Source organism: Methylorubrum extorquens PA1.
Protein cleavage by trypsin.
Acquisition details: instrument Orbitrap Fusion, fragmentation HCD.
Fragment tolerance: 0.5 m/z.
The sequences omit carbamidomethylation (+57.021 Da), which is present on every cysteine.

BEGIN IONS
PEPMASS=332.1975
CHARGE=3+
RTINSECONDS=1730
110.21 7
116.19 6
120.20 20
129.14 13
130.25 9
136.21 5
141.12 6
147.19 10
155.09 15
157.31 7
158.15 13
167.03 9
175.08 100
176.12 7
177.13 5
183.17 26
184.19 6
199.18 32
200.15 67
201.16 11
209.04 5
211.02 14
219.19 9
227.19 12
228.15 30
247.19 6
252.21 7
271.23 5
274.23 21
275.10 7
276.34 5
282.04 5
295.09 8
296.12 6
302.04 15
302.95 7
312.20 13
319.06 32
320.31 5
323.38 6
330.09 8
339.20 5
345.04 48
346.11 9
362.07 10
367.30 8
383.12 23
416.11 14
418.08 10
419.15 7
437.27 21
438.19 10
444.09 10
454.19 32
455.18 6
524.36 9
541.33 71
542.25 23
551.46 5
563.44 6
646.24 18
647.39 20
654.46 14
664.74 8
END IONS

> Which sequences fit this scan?
  LLNLSAAHR [0.99]

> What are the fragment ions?
y1 = 175.08; y5 or b5 = 541.33; a2 = 199.18; y4 = 454.19; y3 = 383.12; y4-NH3 or b4-NH3 = 437.27; y6 = 654.46; y2 = 312.20; b2 = 227.19; Imm-H = 110.21; y4 M+1 = 455.18